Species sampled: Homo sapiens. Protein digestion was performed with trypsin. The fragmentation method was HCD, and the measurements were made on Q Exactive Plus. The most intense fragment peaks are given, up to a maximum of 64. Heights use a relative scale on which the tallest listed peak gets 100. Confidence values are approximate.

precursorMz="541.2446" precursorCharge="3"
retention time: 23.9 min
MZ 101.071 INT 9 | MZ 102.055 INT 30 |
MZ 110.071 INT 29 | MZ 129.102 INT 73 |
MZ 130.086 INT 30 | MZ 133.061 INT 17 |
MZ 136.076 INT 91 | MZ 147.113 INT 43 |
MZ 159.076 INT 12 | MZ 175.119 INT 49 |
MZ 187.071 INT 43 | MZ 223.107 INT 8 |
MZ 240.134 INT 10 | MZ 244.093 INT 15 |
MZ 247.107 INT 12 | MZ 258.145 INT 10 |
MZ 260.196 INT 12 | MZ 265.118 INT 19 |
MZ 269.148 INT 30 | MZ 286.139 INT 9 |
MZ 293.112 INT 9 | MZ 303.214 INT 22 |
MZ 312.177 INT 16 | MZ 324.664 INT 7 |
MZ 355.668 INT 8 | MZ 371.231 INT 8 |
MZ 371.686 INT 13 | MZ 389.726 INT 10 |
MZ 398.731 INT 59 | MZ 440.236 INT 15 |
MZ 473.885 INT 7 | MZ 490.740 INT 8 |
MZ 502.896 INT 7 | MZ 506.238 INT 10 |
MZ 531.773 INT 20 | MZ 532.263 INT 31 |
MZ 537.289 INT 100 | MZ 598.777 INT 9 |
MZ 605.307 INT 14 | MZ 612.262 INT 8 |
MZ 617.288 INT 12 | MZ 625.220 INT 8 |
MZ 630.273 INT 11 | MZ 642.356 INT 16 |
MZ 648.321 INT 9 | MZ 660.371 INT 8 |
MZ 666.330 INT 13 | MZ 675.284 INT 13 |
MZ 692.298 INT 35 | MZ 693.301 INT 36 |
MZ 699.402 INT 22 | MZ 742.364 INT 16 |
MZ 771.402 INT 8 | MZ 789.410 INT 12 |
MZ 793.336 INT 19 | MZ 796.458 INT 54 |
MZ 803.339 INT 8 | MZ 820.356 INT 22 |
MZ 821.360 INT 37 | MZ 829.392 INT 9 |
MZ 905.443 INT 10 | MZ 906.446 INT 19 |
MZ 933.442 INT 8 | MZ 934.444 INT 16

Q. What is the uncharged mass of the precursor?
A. Using (m/z − 1.00728) × 3, the mass is 1620.712 Da.

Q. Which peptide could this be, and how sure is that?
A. DQEKEYYEPQHR
Certainty: 0.99

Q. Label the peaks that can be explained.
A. 101.071: Imm-Q | 102.055: Imm-E | 110.071: Imm-H | 136.076: Imm-Y | 175.119: y1 | 244.093: b2 | 269.148: y4++ | 312.177: y2 | 324.664: y5-H2O++ | 440.236: y3 | 537.289: y4 | 612.262: b5-H2O | 630.273: b5 | 648.321: y5-H2O | 666.330: y5 | 793.336: b6 | 829.392: y6

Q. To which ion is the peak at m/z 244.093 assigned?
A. It is b2 at m/z 244.093: the first 2 residues (DQ), charge 1+.

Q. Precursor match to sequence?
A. Error in ppm: -3.0 (calculated m/z 541.2462).

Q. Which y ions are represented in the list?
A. y1, y2, y3, y4, y5 and y6.

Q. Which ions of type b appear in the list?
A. b2, b5 and b6.